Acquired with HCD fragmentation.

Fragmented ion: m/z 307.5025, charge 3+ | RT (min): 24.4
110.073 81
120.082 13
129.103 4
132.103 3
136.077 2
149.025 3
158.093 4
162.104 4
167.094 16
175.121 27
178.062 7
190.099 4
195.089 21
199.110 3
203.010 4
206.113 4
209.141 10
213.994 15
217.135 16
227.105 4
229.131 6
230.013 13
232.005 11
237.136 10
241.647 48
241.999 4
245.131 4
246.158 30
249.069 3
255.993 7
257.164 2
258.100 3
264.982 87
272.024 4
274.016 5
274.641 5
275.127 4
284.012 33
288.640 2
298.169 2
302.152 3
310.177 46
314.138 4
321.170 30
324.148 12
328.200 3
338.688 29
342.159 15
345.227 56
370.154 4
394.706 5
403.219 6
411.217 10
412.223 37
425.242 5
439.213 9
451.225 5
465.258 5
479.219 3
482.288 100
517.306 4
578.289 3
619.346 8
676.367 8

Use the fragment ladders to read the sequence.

The 3+ precursor ion, m/z 307.5025, has neutral mass 919.486 Da.

For the y series, read from the C-terminus and start from water plus a proton (19.018):
y1 175.121: +156.103 = R
y2 246.158: +71.037 = A
y3 345.227: +99.069 = V
y4 482.288: +137.061 = H
y5 619.346: +137.058 = H
y6 676.367: +57.021 = G
Interval from the last y ion to the full peptide (MH+): 244.13 = a mass that would fit F + P, or L/I + M

b series read N-terminus first; origin at a proton (1.007):
b2 245.131: +244.124 = a mass that would fit F + P, or L/I + M
b3 302.152: +57.021 = G
b4 439.213: +137.061 = H

These singly charged ions give only part of the sequence: (244.124 Da)GHHVAR.

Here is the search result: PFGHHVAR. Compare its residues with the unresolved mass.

244.124 = PF (calculated 244.121)
Peptide mass: 919.478 Da (calculated).

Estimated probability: 99%
What each peak is:
| m/z | ion |
|---|---|
| 110.07 | immonium H |
| 120.08 | immonium F |
| 158.09 | y1-17 |
| 167.09 | int. GH-28 |
| 175.12 | y1 |
| 195.09 | int. GH |
| 209.14 | int. HV-28 |
| 217.14 | a2 |
| 229.13 | y2-17 |
| 237.14 | int. HV |
| 241.65 | y4^2+ |
| 245.13 | b2 |
| 246.16 | y2 |
| 275.13 | int. HH |
| 288.64 | b5^2+ |
| 302.15 | b3 |
| 310.18 | y5^2+ |
| 328.20 | y3-17 |
| 338.69 | y6^2+ |
| 342.16 | int. FGH |
| 345.23 | y3 |
| 411.22 | a4 |
| 412.22 | y7^2+ |
| 439.21 | b4 |
| 465.26 | y4-17 |
| 479.22 | int. FGHH |
| 482.29 | y4 |
| 619.35 | y5 |
| 676.37 | y6 |